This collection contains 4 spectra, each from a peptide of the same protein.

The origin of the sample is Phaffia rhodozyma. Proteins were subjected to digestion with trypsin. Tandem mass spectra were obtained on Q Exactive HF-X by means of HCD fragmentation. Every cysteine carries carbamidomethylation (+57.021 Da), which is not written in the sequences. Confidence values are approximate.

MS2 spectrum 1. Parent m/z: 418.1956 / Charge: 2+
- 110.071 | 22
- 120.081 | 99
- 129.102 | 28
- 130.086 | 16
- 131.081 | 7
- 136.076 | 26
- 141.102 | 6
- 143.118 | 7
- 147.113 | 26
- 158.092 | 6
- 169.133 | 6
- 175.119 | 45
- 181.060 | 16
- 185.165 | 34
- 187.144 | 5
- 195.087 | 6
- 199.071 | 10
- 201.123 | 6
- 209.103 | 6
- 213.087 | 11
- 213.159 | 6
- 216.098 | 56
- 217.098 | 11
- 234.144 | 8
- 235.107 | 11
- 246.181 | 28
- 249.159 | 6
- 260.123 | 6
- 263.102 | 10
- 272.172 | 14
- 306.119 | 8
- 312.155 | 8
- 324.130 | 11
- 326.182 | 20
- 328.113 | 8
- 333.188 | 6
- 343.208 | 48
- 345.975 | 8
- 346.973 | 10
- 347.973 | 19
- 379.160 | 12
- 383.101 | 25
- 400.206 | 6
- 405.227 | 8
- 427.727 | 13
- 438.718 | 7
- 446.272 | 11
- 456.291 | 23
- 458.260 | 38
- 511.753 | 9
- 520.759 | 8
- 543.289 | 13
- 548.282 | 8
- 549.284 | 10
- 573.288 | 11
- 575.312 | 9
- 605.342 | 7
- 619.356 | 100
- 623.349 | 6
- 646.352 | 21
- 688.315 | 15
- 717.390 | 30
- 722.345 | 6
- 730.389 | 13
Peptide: FDDPDVK, firm
Assigned peaks:
- 110.071 | 22 (n/a)
- 120.081 | 99 (imm. F)
- 129.102 | 28 (y1-H2O)
- 130.086 | 16 (y1-NH3)
- 131.081 | 7 (n/a)
- 136.076 | 26 (n/a)
- 141.102 | 6 (n/a)
- 143.118 | 7 (n/a)
- 147.113 | 26 (y1)
- 158.092 | 6 (n/a)
- 169.133 | 6 (n/a)
- 175.119 | 45 (n/a)
- 181.060 | 16 (n/a)
- 185.165 | 34 (n/a)
- 187.144 | 5 (n/a)
- 195.087 | 6 (n/a)
- 199.071 | 10 (n/a)
- 201.123 | 6 (n/a)
- 209.103 | 6 (n/a)
- 213.087 | 11 (n/a)
- 213.159 | 6 (n/a)
- 216.098 | 56 (n/a)
- 217.098 | 11 (n/a)
- 234.144 | 8 (n/a)
- 235.107 | 11 (a2)
- 246.181 | 28 (y2)
- 249.159 | 6 (n/a)
- 260.123 | 6 (n/a)
- 263.102 | 10 (b2)
- 272.172 | 14 (n/a)
- 306.119 | 8 (n/a)
- 312.155 | 8 (internal-PDV)
- 324.130 | 11 (n/a)
- 326.182 | 20 (n/a)
- 328.113 | 8 (internal-DDP)
- 333.188 | 6 (n/a)
- 343.208 | 48 (n/a)
- 345.975 | 8 (n/a)
- 346.973 | 10 (n/a)
- 347.973 | 19 (n/a)
- 379.160 | 12 (n/a)
- 383.101 | 25 (n/a)
- 400.206 | 6 (n/a)
- 405.227 | 8 (n/a)
- 427.727 | 13 (n/a)
- 438.718 | 7 (n/a)
- 446.272 | 11 (n/a)
- 456.291 | 23 (n/a)
- 458.260 | 38 (y4)
- 511.753 | 9 (n/a)
- 520.759 | 8 (n/a)
- 543.289 | 13 (n/a)
- 548.282 | 8 (n/a)
- 549.284 | 10 (n/a)
- 573.288 | 11 (y5)
- 575.312 | 9 (n/a)
- 605.342 | 7 (n/a)
- 619.356 | 100 (n/a)
- 623.349 | 6 (n/a)
- 646.352 | 21 (n/a)
- 688.315 | 15 (y6)
- 717.390 | 30 (n/a)
- 722.345 | 6 (n/a)
- 730.389 | 13 (n/a)

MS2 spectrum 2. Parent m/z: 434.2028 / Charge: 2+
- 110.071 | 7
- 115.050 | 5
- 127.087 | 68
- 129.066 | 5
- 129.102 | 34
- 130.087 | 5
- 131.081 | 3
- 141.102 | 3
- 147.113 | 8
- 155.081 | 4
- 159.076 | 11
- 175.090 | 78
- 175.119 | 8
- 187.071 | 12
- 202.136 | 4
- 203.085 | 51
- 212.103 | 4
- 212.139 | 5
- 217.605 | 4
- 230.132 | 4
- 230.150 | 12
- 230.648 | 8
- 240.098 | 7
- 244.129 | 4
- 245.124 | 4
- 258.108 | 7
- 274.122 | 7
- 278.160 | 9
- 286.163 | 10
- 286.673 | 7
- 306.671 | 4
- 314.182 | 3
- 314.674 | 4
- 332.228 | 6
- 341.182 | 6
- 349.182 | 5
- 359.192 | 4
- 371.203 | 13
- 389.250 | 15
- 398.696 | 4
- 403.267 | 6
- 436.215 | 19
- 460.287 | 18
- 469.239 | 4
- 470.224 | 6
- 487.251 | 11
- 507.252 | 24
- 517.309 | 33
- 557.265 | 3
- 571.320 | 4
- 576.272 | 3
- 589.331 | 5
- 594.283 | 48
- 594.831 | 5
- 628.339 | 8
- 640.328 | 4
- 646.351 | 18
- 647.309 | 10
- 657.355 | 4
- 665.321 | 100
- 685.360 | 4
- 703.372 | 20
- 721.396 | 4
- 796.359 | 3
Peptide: AMASASSSR, firm
Assigned peaks:
- 110.071 | 7 (n/a)
- 115.050 | 5 (n/a)
- 127.087 | 68 (n/a)
- 129.066 | 5 (n/a)
- 129.102 | 34 (n/a)
- 130.087 | 5 (n/a)
- 131.081 | 3 (internal-AS-CO)
- 141.102 | 3 (n/a)
- 147.113 | 8 (n/a)
- 155.081 | 4 (n/a)
- 159.076 | 11 (internal-AS)
- 175.090 | 78 (a2)
- 175.119 | 8 (y1)
- 187.071 | 12 (n/a)
- 202.136 | 4 (n/a)
- 203.085 | 51 (b2)
- 212.103 | 4 (n/a)
- 212.139 | 5 (n/a)
- 217.605 | 4 (n/a)
- 230.132 | 4 (n/a)
- 230.150 | 12 (n/a)
- 230.648 | 8 (n/a)
- 240.098 | 7 (n/a)
- 244.129 | 4 (n/a)
- 245.124 | 4 (y2-NH3)
- 258.108 | 7 (n/a)
- 274.122 | 7 (b3)
- 278.160 | 9 (n/a)
- 286.163 | 10 (n/a)
- 286.673 | 7 (n/a)
- 306.671 | 4 (n/a)
- 314.182 | 3 (n/a)
- 314.674 | 4 (n/a)
- 332.228 | 6 (n/a)
- 341.182 | 6 (n/a)
- 349.182 | 5 (y3)
- 359.192 | 4 (n/a)
- 371.203 | 13 (n/a)
- 389.250 | 15 (n/a)
- 398.696 | 4 (n/a)
- 403.267 | 6 (n/a)
- 436.215 | 19 (y4)
- 460.287 | 18 (n/a)
- 469.239 | 4 (n/a)
- 470.224 | 6 (n/a)
- 487.251 | 11 (n/a)
- 507.252 | 24 (y5)
- 517.309 | 33 (n/a)
- 557.265 | 3 (n/a)
- 571.320 | 4 (n/a)
- 576.272 | 3 (y6-H2O)
- 589.331 | 5 (n/a)
- 594.283 | 48 (y6)
- 594.831 | 5 (n/a)
- 628.339 | 8 (n/a)
- 640.328 | 4 (n/a)
- 646.351 | 18 (n/a)
- 647.309 | 10 (y7-H2O)
- 657.355 | 4 (n/a)
- 665.321 | 100 (y7)
- 685.360 | 4 (n/a)
- 703.372 | 20 (n/a)
- 721.396 | 4 (n/a)
- 796.359 | 3 (y8)

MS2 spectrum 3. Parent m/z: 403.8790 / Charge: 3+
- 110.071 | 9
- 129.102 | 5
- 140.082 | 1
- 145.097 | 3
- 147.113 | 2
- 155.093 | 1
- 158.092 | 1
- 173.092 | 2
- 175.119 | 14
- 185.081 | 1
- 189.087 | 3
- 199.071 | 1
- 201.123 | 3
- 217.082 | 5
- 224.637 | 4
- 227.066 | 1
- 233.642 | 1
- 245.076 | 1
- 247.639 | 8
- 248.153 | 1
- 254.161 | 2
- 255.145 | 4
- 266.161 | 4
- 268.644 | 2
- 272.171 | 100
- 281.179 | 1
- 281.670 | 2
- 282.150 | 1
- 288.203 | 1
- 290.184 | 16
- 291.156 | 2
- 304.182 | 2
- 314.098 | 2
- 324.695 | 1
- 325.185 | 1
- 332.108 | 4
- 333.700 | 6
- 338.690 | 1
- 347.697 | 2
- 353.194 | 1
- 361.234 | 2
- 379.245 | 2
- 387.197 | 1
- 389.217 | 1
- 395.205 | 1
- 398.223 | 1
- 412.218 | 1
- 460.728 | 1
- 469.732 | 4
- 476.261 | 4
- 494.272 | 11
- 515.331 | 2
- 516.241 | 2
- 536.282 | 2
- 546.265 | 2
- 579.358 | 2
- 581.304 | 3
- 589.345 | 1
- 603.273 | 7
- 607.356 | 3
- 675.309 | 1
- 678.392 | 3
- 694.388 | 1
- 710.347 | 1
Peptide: HKLDISEDPR, firm
Assigned peaks:
- 110.071 | 9 (imm. H)
- 129.102 | 5 (n/a)
- 140.082 | 1 (n/a)
- 145.097 | 3 (n/a)
- 147.113 | 2 (n/a)
- 155.093 | 1 (n/a)
- 158.092 | 1 (y1-NH3)
- 173.092 | 2 (n/a)
- 175.119 | 14 (y1)
- 185.081 | 1 (n/a)
- 189.087 | 3 (internal-SE-CO)
- 199.071 | 1 (internal-SE-H2O)
- 201.123 | 3 (internal-IS)
- 217.082 | 5 (internal-SE)
- 224.637 | 4 (n/a)
- 227.066 | 1 (internal-ED-H2O)
- 233.642 | 1 (n/a)
- 245.076 | 1 (internal-ED)
- 247.639 | 8 (b4(2+))
- 248.153 | 1 (b2-H2O)
- 254.161 | 2 (y2-H2O)
- 255.145 | 4 (y2-NH3)
- 266.161 | 4 (b2)
- 268.644 | 2 (n/a)
- 272.171 | 100 (y2)
- 281.179 | 1 (n/a)
- 281.670 | 2 (n/a)
- 282.150 | 1 (n/a)
- 288.203 | 1 (n/a)
- 290.184 | 16 (n/a)
- 291.156 | 2 (n/a)
- 304.182 | 2 (b5(2+))
- 314.098 | 2 (internal-SED-H2O)
- 324.695 | 1 (n/a)
- 325.185 | 1 (n/a)
- 332.108 | 4 (internal-SED)
- 333.700 | 6 (n/a)
- 338.690 | 1 (b6-H2O(2+))
- 347.697 | 2 (b6(2+))
- 353.194 | 1 (n/a)
- 361.234 | 2 (b3-H2O)
- 379.245 | 2 (b3)
- 387.197 | 1 (y3)
- 389.217 | 1 (n/a)
- 395.205 | 1 (n/a)
- 398.223 | 1 (n/a)
- 412.218 | 1 (b7(2+))
- 460.728 | 1 (b8-H2O(2+))
- 469.732 | 4 (b8(2+))
- 476.261 | 4 (b4-H2O)
- 494.272 | 11 (b4)
- 515.331 | 2 (n/a)
- 516.241 | 2 (y4)
- 536.282 | 2 (n/a)
- 546.265 | 2 (n/a)
- 579.358 | 2 (a5)
- 581.304 | 3 (n/a)
- 589.345 | 1 (b5-H2O)
- 603.273 | 7 (y5)
- 607.356 | 3 (b5)
- 675.309 | 1 (n/a)
- 678.392 | 3 (n/a)
- 694.388 | 1 (b6)
- 710.347 | 1 (n/a)

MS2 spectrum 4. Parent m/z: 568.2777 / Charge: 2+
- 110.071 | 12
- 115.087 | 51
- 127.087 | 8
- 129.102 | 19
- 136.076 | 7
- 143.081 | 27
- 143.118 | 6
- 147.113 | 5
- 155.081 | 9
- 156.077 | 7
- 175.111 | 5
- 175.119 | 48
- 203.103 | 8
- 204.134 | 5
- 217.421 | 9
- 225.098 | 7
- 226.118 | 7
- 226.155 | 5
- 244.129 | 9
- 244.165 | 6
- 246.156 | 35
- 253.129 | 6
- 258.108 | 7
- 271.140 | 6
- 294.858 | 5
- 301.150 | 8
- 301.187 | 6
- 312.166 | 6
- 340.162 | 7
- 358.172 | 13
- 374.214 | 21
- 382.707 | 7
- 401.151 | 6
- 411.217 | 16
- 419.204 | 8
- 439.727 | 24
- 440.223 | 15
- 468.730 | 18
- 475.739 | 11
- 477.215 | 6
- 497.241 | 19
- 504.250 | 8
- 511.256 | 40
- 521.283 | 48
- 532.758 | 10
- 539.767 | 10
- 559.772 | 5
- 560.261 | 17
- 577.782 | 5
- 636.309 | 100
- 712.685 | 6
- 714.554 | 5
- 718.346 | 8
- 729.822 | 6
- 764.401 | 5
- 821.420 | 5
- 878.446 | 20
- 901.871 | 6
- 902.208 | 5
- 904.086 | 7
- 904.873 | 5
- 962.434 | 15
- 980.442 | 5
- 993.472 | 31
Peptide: AADK[+114.0429]DFQAR, firm
Assigned peaks:
- 110.071 | 12 (n/a)
- 115.087 | 51 (a2)
- 127.087 | 8 (n/a)
- 129.102 | 19 (n/a)
- 136.076 | 7 (n/a)
- 143.081 | 27 (b2)
- 143.118 | 6 (n/a)
- 147.113 | 5 (n/a)
- 155.081 | 9 (n/a)
- 156.077 | 7 (n/a)
- 175.111 | 5 (n/a)
- 175.119 | 48 (y1)
- 203.103 | 8 (n/a)
- 204.134 | 5 (n/a)
- 217.421 | 9 (n/a)
- 225.098 | 7 (n/a)
- 226.118 | 7 (n/a)
- 226.155 | 5 (n/a)
- 244.129 | 9 (n/a)
- 244.165 | 6 (n/a)
- 246.156 | 35 (y2)
- 253.129 | 6 (n/a)
- 258.108 | 7 (b3)
- 271.140 | 6 (n/a)
- 294.858 | 5 (n/a)
- 301.150 | 8 (n/a)
- 301.187 | 6 (n/a)
- 312.166 | 6 (n/a)
- 340.162 | 7 (n/a)
- 358.172 | 13 (internal-DK[+114.0429])
- 374.214 | 21 (y3)
- 382.707 | 7 (n/a)
- 401.151 | 6 (n/a)
- 411.217 | 16 (n/a)
- 419.204 | 8 (n/a)
- 439.727 | 24 (y6(2+))
- 440.223 | 15 (n/a)
- 468.730 | 18 (n/a)
- 475.739 | 11 (n/a)
- 477.215 | 6 (n/a)
- 497.241 | 19 (y7(2+))
- 504.250 | 8 (n/a)
- 511.256 | 40 (n/a)
- 521.283 | 48 (y4)
- 532.758 | 10 (y8(2+))
- 539.767 | 10 (n/a)
- 559.772 | 5 (n/a)
- 560.261 | 17 (n/a)
- 577.782 | 5 (n/a)
- 636.309 | 100 (y5)
- 712.685 | 6 (n/a)
- 714.554 | 5 (n/a)
- 718.346 | 8 (n/a)
- 729.822 | 6 (n/a)
- 764.401 | 5 (n/a)
- 821.420 | 5 (n/a)
- 878.446 | 20 (y6)
- 901.871 | 6 (n/a)
- 902.208 | 5 (n/a)
- 904.086 | 7 (n/a)
- 904.873 | 5 (n/a)
- 962.434 | 15 (n/a)
- 980.442 | 5 (n/a)
- 993.472 | 31 (y7)

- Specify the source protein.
  non-chaperonin molecular chaperone ATPase (A0A0F7ST05).

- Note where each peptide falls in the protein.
  FDDPDVK (82-88), HKLDISEDPR (253-262), AADKDFQAR (531-539), AMASASSSR (609-617).

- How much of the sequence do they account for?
  Residues covered: 35; residues in the protein: 617; coverage: 6%.